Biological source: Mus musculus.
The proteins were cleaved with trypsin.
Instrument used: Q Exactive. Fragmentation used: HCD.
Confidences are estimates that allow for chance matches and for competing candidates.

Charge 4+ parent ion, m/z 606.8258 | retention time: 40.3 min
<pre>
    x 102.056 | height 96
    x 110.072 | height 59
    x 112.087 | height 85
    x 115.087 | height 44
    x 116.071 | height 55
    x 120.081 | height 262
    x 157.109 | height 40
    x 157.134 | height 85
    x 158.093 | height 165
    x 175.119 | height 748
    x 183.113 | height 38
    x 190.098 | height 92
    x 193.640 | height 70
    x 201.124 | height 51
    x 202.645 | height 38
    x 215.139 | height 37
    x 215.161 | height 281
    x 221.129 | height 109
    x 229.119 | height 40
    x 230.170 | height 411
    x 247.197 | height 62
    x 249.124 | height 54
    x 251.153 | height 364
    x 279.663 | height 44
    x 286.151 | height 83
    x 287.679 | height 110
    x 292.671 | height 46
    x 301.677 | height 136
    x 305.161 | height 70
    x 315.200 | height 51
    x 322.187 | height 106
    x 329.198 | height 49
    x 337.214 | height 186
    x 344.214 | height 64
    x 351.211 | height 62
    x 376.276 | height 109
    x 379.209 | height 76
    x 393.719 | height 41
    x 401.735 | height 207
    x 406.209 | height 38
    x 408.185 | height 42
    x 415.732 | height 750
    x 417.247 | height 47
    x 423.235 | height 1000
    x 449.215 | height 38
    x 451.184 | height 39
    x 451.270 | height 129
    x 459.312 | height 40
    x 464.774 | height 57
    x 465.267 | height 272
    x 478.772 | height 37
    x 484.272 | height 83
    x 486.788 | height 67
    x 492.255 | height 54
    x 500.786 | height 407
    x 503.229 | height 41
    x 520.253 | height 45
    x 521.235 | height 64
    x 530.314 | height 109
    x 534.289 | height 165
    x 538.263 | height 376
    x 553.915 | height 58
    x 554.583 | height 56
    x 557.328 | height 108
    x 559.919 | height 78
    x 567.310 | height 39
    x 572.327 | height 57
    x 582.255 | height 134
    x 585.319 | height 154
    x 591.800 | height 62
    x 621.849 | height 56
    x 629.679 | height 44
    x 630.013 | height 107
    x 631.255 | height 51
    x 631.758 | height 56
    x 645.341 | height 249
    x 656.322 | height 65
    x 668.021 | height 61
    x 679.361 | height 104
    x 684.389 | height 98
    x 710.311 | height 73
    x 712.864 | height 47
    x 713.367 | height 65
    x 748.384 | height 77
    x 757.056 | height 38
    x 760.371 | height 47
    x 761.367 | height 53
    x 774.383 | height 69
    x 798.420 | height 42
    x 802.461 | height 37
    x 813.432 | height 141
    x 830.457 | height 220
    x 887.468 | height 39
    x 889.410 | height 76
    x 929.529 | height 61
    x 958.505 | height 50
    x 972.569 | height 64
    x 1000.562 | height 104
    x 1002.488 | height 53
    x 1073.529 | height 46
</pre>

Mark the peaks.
{"y1 +R": 175.12, "y2 +F": 322.19, "y3 +T": 423.24, "y4 +N[Deamidated]": 538.26, "y6 +GD": 710.31, "y7 2+ +K[TMT6plex]": 534.29, "y8 2+ +D": 591.80, "y9 2+ +E": 656.32, "y10 2+ +L": 712.86, "y11 2+ +A": 748.38, "b1 2+ +[TMT6plex]-R": 193.64, "b2 2+ +D": 251.15, "b3 2+ +T": 301.68, "b4 2+ +V": 351.21, "b5 +E": 830.46, "b5 2+": 415.73, "b6 +V": 929.53, "b6 2+": 465.27, "b7 +A": 1000.56, "b7 2+": 500.79, "b8 2+ +L": 557.33, "b9 2+ +E": 621.85, "b10 2+ +D": 679.36, "b11 3+ +K[TMT6plex]": 572.33, "b13 3+ +GD": 629.68, "b14 3+ +N[Deamidated]": 668.02, "y1-H2O": 157.11, "y1-NH3": 158.09, "y2-NH3": 305.16, "y3-NH3": 406.21, "y4-H2O": 520.25, "y4-NH3": 521.24, "b2-NH3": 484.27, "b3-NH3": 585.32, "b3-H2O 2+": 292.67, "b4-NH3": 684.39, "b5-NH3": 813.43, "a5": 802.46, "a7": 972.57, "int TV-H2O": 183.11, "int TV": 201.12, "int TF-CO": 221.13, "int VE": 229.12, "int TF": 249.12, "int DK[TMT6plex]G": 530.31, "int DK[TMT6plex]GD": 645.34, "imm. E": 102.06, "imm. R-NH3": 112.09, "imm. F": 120.08, "cleaved tag": 230.17, "y10 2+ 13C": 713.37}

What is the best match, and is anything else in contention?
  [TMT6plex]-RDTVEVALEDK[TMT6plex]GDN[Deamidated]TFR [confident, 99%]

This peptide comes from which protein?
Filamin-C (Flnc, Q8VHX6), residues 422 to 438.